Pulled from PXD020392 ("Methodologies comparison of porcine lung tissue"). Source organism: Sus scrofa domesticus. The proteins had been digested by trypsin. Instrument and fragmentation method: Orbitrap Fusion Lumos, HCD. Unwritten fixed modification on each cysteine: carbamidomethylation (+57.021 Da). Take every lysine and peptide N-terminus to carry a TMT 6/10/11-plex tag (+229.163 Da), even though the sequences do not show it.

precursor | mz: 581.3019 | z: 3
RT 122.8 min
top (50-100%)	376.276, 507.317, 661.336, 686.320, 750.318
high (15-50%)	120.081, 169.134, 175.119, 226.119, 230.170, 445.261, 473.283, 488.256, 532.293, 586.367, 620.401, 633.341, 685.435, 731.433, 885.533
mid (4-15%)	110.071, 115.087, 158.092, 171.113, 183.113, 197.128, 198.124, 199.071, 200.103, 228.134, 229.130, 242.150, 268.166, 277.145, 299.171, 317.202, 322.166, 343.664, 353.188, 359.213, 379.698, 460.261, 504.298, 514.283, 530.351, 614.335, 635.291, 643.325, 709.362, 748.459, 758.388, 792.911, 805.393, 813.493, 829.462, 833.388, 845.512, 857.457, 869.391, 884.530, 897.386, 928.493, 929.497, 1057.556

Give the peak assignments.
376.276 y1 +K, 507.317 y2 +M, 620.401 y3 +L, 748.459 y4 +Q, 845.512 y5 +P, 359.213 b1 +E, 488.256 b2 +E, 635.291 b3 +M(+15.99), 750.318 b4 +D, 897.386 b5 +F, 731.433 y4-NH3, 686.320 b4-CH4SO, 833.388 b5-CH4SO, 460.261 a2, 869.391 a5, 120.081 immonium F, 230.170 tag ion

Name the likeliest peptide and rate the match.
EEM(+15.99)DFPQLMK
Assignment confidence: almost certain
Likely interfering peptide: SQSEPVAQVLGAVAR (3+), giving 175.119 y1, 445.261 b2, 473.283 y5, 532.293 b3, 586.367 y6, 661.336 b4, 685.435 y7, 758.388 b5, 813.493 y8, 857.457 b6, 884.530 y9, 928.493 b7